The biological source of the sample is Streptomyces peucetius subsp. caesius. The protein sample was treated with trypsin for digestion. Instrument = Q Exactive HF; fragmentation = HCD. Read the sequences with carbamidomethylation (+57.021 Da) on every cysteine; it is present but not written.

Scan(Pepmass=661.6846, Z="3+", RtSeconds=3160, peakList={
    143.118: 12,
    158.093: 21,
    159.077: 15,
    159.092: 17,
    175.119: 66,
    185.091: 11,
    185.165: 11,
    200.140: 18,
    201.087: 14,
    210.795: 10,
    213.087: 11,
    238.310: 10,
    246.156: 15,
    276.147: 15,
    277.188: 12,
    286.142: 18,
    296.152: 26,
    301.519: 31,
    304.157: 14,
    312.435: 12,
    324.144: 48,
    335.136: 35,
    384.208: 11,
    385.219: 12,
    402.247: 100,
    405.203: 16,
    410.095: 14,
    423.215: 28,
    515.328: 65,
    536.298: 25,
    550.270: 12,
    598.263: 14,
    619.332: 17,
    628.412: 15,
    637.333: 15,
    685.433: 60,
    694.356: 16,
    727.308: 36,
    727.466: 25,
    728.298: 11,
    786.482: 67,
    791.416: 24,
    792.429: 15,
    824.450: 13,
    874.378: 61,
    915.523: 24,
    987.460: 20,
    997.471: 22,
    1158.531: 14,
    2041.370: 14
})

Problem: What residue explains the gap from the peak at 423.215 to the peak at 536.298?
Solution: The observed gap, 113.083, agrees with the residue mass of leucine or isoleucine (L/I), 113.084.

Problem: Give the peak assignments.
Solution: y1 = 175.119, y2 = 246.156, y4 = 402.247, y5 = 515.328, y6 = 628.412, y7 = 685.433, y8 = 786.482, y9 = 915.523, b2 = 324.144, b3 = 423.215, b4 = 536.298, b9 = 997.471, y1-NH3 = 158.093, y4-NH3 = 385.219, b3-H2O = 405.203, b5-H2O = 619.332, a2 = 296.152, GT internal = 159.077, AE internal = 201.087, imm(W) = 159.092

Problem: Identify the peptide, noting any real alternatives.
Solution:
#1 HWVLTSGTDAETGLLGVAR - 99%
Further peaks fit a co-eluting peptide: YGNLFEMYER [z=2] - b3 = 335.136, y4 = 598.263, y5 = 727.308, y6 = 874.378, y7 = 987.460